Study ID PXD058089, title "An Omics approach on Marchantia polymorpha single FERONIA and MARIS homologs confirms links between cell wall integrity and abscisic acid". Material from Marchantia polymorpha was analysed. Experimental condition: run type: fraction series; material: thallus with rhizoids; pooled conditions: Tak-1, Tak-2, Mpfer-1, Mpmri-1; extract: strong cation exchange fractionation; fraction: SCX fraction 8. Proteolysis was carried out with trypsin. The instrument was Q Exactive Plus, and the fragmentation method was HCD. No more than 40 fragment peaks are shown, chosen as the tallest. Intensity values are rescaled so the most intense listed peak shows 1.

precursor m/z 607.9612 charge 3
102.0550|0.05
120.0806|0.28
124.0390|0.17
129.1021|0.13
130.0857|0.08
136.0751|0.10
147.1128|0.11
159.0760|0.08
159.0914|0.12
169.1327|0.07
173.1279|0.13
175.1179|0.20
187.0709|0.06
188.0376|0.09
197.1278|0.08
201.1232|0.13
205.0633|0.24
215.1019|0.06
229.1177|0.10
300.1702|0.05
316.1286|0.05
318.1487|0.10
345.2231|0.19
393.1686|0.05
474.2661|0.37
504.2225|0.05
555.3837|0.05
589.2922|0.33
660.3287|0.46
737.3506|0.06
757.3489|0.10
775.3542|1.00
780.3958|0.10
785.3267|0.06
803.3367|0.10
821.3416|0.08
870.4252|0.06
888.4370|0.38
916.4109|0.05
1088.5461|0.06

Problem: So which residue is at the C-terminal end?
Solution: Arginine, symbol R.

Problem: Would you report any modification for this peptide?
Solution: Yes. Modification list: oxidation on M2.

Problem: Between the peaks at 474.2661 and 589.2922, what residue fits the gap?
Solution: That is a gap of 115.0261, so it matches aspartate (D) (residue mass 115.0269).

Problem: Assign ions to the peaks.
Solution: 175.1179 y1 +R, 345.2231 y3 +GI, 474.2661 y4 +E, 589.2922 y5 +D, 660.3287 y6 +A, 775.3542 y7 +D, 888.4370 y8 +L, 1088.5461 y10 +SL, 205.0633 b2 +GM[Oxidation], 318.1487 b3 +L, 504.2225 b4 +W, 821.3416 b7 +ETS, 757.3489 y7-H2O, 870.4252 y8-H2O, 803.3367 b7-H2O, 916.4109 b8-H2O, 159.0760 internal-DA-CO, 173.1279 internal-SL-CO, 187.0709 internal-DA, 201.1232 internal-SL, 229.1177 internal-LD, 300.1702 internal-LW, 316.1286 internal-WE, 102.0550 E immonium, 159.0914 W immonium

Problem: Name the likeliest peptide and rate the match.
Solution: GM[Oxidation]LWETSLLDADEGIR, 99%

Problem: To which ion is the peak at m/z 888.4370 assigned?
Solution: The identity of the m/z 888.4370 peak is y8: the last 8 residues (LDADEGIR), charge 1+.